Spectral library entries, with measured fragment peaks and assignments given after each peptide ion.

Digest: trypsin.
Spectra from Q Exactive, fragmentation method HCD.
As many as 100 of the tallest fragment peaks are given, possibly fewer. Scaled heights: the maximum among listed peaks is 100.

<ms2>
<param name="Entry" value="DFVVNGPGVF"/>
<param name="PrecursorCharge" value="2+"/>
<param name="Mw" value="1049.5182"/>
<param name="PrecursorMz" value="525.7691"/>
<m_z>73.0852 74.0612 84.0452 84.0817 85.0115 86.0610 86.0973 88.0403 92.0174 97.4812 102.0558 103.0220 104.0714 106.0755 110.0720 116.0715 120.0815 122.0818 125.0718 129.1028 130.0869 133.1015 136.0761 147.1131 148.0611 155.0823 159.0772 162.0767 163.0849 166.0869 172.1086 173.1295 175.1196 177.0880 178.0538 180.0873 192.9998 193.1231 208.1163 209.1005 210.0260 211.0100 212.0218 214.1199 215.1399 226.1561 229.1562 235.1085 235.1196 240.1352 243.1341 251.0690 254.1510 254.1755 261.1606 263.1035 265.1553 275.1757 277.1196 278.1760 280.1791 280.1939 283.1779 296.1867 298.1898 298.2022 303.1709 309.1207 311.1724 313.1888 314.1973 316.2130 317.1508 326.1474 342.6722 354.1923 362.1722 380.1941 397.2203 408.1887 419.2304 425.2152 461.2429 462.2394 476.2527 479.2635 489.1948 496.2896 507.2047 507.2589 516.2155 575.2841 590.2929 632.3062 670.2876 676.3378 768.3675 769.3556 786.3793 868.4211</m_z>
<rel_int>1.1 1.2 1.4 2.4 1.2 4.8 18.3 1.7 1.4 4.2 1.2 1.5 100.0 1.1 1.2 1.2 34.0 3.4 1.1 5.3 1.5 1.1 7.6 1.2 2.7 1.5 5.4 12.4 1.5 40.2 1.1 1.1 1.7 1.6 7.7 4.6 1.2 5.2 1.4 1.2 14.2 1.2 12.4 1.6 2.3 1.7 1.3 17.9 1.4 1.6 1.3 1.8 2.4 1.5 1.2 19.5 1.3 1.9 3.5 26.0 1.9 5.3 4.2 50.5 4.0 14.0 1.1 3.0 5.3 1.3 2.2 2.3 1.4 1.5 1.1 9.5 13.8 3.7 2.4 7.1 5.5 4.1 2.3 1.6 3.0 2.8 1.4 1.2 15.7 2.6 1.1 1.3 1.3 3.0 2.5 1.5 1.1 2.8 2.0 1.4</rel_int>
<assignment>"" "" "" "" "" "" "" "a1" "" "" "" "" "" "" "" "" "imm(F)" "" "" "" "" "" "" "" "" "" "" "" "" "y1" "" "" "" "" "" "" "" "" "" "" "" "" "" "" "" "" "" "a2" "" "" "" "" "int(PGV)" "" "" "b2" "y2" "" "" "" "" "" "" "" "" "" "" "" "int(GPGV)" "int(VVN)" "" "" "" "int(NGPG)" "" "" "b3" "" "" "" "y4" "" "b4" "" "y5" "" "" "" "" "" "" "b5" "y6" "b6" "" "" "b8-18" "b8-17" "b8" "b9-17"</assignment>
</ms2>
Conf.: 99%